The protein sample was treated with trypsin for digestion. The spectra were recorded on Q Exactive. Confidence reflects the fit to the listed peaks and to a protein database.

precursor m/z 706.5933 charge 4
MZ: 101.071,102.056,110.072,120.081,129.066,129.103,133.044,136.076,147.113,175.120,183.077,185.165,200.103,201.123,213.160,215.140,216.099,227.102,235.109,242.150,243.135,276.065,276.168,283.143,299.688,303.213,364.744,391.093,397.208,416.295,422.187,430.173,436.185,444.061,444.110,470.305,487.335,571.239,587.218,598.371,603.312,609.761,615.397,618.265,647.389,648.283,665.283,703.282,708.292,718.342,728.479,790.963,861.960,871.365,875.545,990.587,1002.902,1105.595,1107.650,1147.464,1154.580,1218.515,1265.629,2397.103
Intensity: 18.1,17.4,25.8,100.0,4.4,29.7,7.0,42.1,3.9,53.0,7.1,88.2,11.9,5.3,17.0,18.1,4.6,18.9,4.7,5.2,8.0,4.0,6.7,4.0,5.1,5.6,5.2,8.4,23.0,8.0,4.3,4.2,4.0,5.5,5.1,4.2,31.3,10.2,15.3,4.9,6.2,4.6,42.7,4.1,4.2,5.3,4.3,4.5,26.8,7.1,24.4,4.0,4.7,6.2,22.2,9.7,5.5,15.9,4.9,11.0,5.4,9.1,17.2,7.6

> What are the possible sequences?
VIPESQEHYFEAQC(cam)DDFLQALKR
ID confidence: 99%
Not ruled out: n/a

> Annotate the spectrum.
101.071 Imm-Q
102.056 Imm-E
110.072 Imm-H
120.081 Imm-F
133.044 Imm-C(cam)
136.076 Imm-Y
175.120 y1
185.165 a2
200.103 int(AQ)
213.160 b2
216.099 int(SQ)
227.102 int(PE)
242.150 int(LQ)
276.065 int(C(cam)D)
299.688 y5-NH3^2
303.213 y2
364.744 y6^2
391.093 int(C(cam)DD)
416.295 y3
430.173 int(EHY)
470.305 y4-NH3
487.335 y4
571.239 int(PESQE)
598.371 y5-NH3
615.397 y5
708.292 int(PESQEH)
728.479 y6
875.545 y7
990.587 y8
1105.595 y9
1265.629 y10